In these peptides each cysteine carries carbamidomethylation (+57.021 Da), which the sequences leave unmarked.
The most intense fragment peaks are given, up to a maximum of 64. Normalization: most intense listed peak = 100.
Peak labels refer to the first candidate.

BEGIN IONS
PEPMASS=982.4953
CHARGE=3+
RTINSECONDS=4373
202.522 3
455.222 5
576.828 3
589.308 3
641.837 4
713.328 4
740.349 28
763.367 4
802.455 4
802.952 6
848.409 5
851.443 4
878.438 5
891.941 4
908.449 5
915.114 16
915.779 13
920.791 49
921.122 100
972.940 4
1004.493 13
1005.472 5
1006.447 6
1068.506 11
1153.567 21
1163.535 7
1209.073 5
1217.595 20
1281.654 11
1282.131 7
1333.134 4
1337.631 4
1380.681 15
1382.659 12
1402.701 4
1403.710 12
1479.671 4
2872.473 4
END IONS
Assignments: 455.222 [PTQQ internal] | 589.308 [y5] | 740.349 [y14²⁺] | 763.367 [y7] | 920.791 [y26³⁺] | 921.122 [y26³⁺ 13C] | 1004.493 [y19²⁺] | 1006.447 [y9] | 1068.506 [y20²⁺] | 1153.567 [y22²⁺] | 1209.073 [y23-NH3²⁺] | 1217.595 [y23²⁺] | 1380.681 [y26²⁺] | 1382.659 [y13] | 1479.671 [y14]
Possible peptides:
1) ALPTQQGLQGRPAFPGYGVQDSSPYPGR via the M+1 peak, 90%
Modifications: none
Elemental formula: C131H198N38O40
Theoretical neutral mass: 2943.4628 Da
Bond coverage: 10 of 27
Species: Homo sapiens
Observed mass: 2944.464 Da (M+1 peak)
Order not shown by the fragments: A1-L2, P3-Q5, G7-L8, G10-F14, G16-V19, Q20-D21, P24-R28

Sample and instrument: Sample species: Homo sapiens. Protease: trypsin. Fragmentation was carried out by HCD.